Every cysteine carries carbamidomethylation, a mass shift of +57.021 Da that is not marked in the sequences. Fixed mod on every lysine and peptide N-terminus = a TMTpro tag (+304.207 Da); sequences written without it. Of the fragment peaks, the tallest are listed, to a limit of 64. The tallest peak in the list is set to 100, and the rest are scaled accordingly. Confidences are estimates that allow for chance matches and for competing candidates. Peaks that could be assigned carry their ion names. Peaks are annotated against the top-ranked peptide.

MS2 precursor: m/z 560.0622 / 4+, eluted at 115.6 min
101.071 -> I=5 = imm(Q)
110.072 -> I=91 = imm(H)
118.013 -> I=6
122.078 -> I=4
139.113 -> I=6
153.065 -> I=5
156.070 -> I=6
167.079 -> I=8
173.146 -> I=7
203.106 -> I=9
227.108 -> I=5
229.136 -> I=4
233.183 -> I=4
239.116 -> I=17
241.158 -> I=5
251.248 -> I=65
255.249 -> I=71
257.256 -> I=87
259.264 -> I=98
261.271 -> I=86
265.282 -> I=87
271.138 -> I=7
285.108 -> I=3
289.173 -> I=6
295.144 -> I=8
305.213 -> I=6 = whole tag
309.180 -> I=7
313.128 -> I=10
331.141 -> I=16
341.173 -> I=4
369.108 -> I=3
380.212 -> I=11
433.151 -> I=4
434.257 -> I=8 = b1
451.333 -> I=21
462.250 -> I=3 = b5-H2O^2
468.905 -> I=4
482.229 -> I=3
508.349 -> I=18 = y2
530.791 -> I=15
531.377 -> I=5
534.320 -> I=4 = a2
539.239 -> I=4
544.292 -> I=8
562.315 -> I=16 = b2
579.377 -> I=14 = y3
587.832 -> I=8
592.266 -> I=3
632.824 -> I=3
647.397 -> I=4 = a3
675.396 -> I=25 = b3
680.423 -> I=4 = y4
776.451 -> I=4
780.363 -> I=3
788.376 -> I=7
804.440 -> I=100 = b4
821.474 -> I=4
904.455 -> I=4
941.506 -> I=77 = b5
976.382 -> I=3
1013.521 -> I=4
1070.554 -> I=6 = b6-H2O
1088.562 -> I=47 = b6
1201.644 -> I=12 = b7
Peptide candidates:
1) EQIEHFIPQMTAGK (confidence 99%)
Modifications: only the fixed ones
Theoretical neutral mass: 2236.2171 Da
Mass error: +1.1 ppm
Explained intensity: 37%
Backbone bonds with an ion: 10 of 13
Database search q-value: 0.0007
Order not fixed by the main ion series: P8-M10, G13-K14

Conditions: The sample was prepared from Cricetulus griseus. Sample conditions: run type: fraction series; strain: CHO-K1 GS; material: cells; extract: tryptic peptides, high pH reversed-phase fraction; fraction: fraction 3. Digestion protease: trypsin. Instrument | timsTOF Pro.